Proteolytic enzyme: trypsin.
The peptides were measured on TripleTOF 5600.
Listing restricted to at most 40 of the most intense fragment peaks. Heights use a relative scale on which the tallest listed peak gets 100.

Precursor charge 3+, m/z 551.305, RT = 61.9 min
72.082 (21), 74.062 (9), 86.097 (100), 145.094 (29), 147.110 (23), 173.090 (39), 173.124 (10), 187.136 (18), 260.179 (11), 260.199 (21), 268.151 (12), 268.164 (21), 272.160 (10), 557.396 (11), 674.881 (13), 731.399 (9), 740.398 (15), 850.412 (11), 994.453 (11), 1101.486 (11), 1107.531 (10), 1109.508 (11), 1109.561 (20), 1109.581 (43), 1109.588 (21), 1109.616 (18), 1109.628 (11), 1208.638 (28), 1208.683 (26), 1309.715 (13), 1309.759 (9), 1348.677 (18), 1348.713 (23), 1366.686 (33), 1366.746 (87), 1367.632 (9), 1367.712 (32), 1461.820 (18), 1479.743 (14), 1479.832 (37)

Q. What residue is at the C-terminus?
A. K, that is, lysine.

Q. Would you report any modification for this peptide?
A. No, there is none to report.

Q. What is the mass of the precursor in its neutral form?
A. 1650.893 Da, found by subtracting 1.00728 from the m/z and multiplying the difference by 3.

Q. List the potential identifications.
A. ATIGTVGNDEHALIIK
Assignment confidence: 99%
Alternatives: none in contention

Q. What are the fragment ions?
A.
ion	m/z
imm(V)	72.08
y1++	74.06
imm(L/I)	86.10
a2+	145.09
y1+	147.11
b2+	173.09
y2+	260.20
b3-H2O+	268.16
internal TIG	272.16
y5+	557.40
y13-H2O++	674.88
y14-H2O++	731.40
y14++	740.40
y10+	1109.59
y11+	1208.68
y12+	1309.72
y13-H2O+	1348.71
y13+	1366.75
y14-H2O+	1461.82
y14+	1479.83